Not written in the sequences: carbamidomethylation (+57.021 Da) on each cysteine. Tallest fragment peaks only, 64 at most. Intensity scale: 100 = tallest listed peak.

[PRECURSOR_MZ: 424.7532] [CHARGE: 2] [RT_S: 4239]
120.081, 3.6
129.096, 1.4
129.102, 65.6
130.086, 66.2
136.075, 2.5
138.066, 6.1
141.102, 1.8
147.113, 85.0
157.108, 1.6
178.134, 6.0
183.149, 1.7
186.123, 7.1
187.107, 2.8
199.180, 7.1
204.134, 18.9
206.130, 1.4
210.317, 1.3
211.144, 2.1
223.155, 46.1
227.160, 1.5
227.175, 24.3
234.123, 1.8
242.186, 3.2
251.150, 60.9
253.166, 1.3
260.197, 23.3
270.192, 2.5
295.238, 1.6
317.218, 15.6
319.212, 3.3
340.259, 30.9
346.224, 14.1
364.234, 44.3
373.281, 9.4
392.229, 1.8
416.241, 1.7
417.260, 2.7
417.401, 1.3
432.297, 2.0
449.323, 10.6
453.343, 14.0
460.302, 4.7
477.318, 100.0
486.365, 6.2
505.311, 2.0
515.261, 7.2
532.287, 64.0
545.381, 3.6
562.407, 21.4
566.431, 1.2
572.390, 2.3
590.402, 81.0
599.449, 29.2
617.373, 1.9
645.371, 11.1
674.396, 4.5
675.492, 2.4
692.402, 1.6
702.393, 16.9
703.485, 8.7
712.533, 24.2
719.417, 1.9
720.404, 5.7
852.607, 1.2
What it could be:
  RIFDLGK - 99%
PTMs: none
Molecular formula: C39H65N11O10
Intensity explained: 38%
Protein match: Large ribosomal subunit protein uL16 (LOC113504531, A0A7E5WQP8)
Position in protein: 32-38
Protein's organism: Trichoplusia ni
Observed mass: 847.492 Da
Peptide ends: one end was not made by the enzyme
Order not fixed by the main ion series: none
Ion assignments: 147.11 = y1+; 130.09 = y1-NH3+; 129.10 = y1-H2O+; 532.29 = b4+; 204.13 = y2+; 702.39 = b6+; 317.22 = y3+; 645.37 = b5+; 515.26 = b4-NH3+; 186.12 = y2-H2O+; 674.40 = a6+; 120.08 = F immonium; 187.11 = y2-NH3+; 417.26 = b3+; 270.19 = b2+; 617.37 = a5+; 416.24 = precursor-NH3++; 692.40 = y6+; 253.17 = b2-NH3+

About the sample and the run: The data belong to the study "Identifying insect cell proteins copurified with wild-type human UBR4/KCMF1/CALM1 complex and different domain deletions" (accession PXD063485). Species sampled: Trichoplusia ni. The sample: strain: High Five cells; material: purified recombinant human UBR4/KCMF1/CALM1 complex with copurified insect proteins; extract: HisTrap affinity and size-exclusion purification. The proteins were cleaved with trypsin. For these measurements the instrument was Orbitrap Exploris 480 and fragmentation was done by HCD.